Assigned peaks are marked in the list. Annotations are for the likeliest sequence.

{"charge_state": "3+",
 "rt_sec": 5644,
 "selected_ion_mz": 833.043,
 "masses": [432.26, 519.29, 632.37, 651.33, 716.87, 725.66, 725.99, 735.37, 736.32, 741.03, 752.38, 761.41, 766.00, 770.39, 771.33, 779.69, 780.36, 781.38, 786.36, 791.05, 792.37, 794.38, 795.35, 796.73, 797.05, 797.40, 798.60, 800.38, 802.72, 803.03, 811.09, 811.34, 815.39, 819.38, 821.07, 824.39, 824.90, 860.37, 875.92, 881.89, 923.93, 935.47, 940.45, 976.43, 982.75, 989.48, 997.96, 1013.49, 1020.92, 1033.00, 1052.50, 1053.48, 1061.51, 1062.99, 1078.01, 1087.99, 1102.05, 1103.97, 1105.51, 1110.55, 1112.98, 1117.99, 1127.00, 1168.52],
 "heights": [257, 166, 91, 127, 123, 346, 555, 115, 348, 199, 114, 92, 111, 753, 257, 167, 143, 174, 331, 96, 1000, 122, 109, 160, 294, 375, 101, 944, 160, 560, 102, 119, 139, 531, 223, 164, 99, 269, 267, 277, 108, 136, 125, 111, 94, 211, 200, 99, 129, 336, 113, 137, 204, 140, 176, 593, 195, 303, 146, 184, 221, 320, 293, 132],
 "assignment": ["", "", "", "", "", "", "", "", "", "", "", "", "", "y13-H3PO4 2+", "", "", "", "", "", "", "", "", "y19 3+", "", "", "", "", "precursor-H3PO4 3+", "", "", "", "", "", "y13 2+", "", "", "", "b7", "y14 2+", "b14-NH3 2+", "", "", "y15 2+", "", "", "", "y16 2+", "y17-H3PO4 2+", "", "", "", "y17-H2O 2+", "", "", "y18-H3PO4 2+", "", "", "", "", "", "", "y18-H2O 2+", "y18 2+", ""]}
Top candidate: LMEEDELPS(ph)WIIKDDAEVER
Certainty: toss-up, 40%
Alternative assignments: none found

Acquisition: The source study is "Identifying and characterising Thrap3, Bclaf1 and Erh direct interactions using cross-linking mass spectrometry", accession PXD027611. The sample derives from Mus musculus. Experimental condition: strain: mouse embryonic stem cells; material: nuclear extract; treatment: DSSO cross-linking; extract: anti-ARID1A immunoprecipitation, high-pH reversed-phase fractionated. Digestion protease: trypsin. Which instrument and fragmentation? Orbitrap Fusion Lumos and CID.